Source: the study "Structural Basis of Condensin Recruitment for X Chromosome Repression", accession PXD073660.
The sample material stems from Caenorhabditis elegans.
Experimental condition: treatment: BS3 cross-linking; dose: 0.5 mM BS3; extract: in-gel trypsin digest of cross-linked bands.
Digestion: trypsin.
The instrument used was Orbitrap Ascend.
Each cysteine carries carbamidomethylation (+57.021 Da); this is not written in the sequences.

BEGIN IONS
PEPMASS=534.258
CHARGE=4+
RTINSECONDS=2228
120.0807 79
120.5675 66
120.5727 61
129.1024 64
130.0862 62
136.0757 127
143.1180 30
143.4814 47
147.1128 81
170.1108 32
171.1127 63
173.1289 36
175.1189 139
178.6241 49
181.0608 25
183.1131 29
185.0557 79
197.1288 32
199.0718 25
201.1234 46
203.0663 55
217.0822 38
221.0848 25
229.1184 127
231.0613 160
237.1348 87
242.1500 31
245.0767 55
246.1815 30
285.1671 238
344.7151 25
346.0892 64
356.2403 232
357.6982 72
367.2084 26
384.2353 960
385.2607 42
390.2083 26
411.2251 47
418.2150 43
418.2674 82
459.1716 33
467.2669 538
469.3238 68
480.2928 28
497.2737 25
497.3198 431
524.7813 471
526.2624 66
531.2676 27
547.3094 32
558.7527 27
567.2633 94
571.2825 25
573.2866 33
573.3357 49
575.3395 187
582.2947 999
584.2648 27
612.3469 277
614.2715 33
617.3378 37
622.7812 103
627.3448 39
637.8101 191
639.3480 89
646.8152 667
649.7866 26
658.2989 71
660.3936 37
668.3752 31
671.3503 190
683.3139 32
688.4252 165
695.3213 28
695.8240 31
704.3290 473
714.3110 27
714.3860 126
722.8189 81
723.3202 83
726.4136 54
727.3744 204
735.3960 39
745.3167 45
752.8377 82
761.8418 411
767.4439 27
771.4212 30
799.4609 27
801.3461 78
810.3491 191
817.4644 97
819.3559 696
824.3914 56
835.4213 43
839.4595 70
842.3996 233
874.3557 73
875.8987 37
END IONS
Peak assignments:
175.12	y1 +R
573.34	y5
467.27	y8++ +GFR
524.78	y9++ +D
582.29	y10++ +D
646.82	y11++ +E
704.33	y12++ +D
761.84	y13++ +D
819.36	y14++ +D
875.90	y15++ +L
584.26	y15+++
285.17	b2 +RQ
384.24	b3 +V
497.32	b4 +L
612.35	b5 +D
727.37	b6 +D
842.40	b7 +D
573.29	y10-H2O++
637.81	y11-H2O++
695.32	y12-H2O++
752.84	y13-H2O++
810.35	y14-H2O++
367.21	b3-NH3
480.29	b4-NH3
824.39	b7-H2O
356.24	a3
469.32	a4
201.12	internal LD-CO
203.07	internal DD-CO
217.08	internal DE-CO
229.12	internal LD
231.06	internal DD
245.08	internal DE
346.09	internal DDD
459.17	internal LDDD
120.08	F immonium
695.82	y12-H2O++ M+1
Candidate sequences: {"RQVLDDDEDDGFRSTPLR": 0.99}
Share of listed intensity explained: 70%
Bonds covered: 11 of 17
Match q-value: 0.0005
Protein: Condensin complex subunit dpy-26 (dpy-26, G5EGE9)
Location: 15-32
Taxon: Caenorhabditis elegans
Stretches of unproven order: R1-Q2, G11-R13, S14-L17